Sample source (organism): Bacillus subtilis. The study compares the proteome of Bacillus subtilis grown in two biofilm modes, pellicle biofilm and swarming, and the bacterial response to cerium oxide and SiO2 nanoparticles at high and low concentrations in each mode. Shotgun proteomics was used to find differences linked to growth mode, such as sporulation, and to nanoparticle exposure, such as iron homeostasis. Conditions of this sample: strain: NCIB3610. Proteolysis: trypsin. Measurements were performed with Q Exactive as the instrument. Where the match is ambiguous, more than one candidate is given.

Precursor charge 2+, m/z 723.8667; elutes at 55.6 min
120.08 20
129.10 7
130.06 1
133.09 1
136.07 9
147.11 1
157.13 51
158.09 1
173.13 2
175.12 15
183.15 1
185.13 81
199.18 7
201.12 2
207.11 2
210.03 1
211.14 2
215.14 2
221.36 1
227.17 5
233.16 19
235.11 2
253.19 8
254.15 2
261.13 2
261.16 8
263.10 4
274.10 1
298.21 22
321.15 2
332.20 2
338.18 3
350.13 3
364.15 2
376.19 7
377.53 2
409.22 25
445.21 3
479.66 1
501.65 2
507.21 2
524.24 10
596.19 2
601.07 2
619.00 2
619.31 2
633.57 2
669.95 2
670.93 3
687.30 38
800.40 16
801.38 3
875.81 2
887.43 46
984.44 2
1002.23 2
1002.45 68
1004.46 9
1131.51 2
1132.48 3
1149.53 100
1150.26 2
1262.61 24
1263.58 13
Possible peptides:
1. ALIFDSLYDAYR - 99%
Mods: none
Calculated mass: 1445.7191 Da
Share of listed intensity explained: 87%
Backbone bonds with an ion: 10 of 11
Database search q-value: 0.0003
Organism: Bacillus subtilis
Residues whose order the peaks leave open: A1-L2
Annotated peaks:
120.08 → immonium F
136.07 → immonium Y
157.13 → a2
158.09 → y1-17
173.13 → int SL-28
175.12 → y1
185.13 → b2
199.18 → int LI-28
201.12 → int SL
207.11 → int AY-28
227.17 → int LI
233.16 → int IF-28
235.11 → int AY
261.16 → int IF
263.10 → int FD
298.21 → b3
321.15 → y2-17
338.18 → y2
350.13 → int FDS
376.19 → int IFD
409.22 → y3
507.21 → y4-17
524.24 → y4
687.30 → y5
800.40 → y6
887.43 → y7
984.44 → y8-18
1002.45 → y8
1131.51 → y9-18
1132.48 → y9-17
1149.53 → y9
1262.61 → y10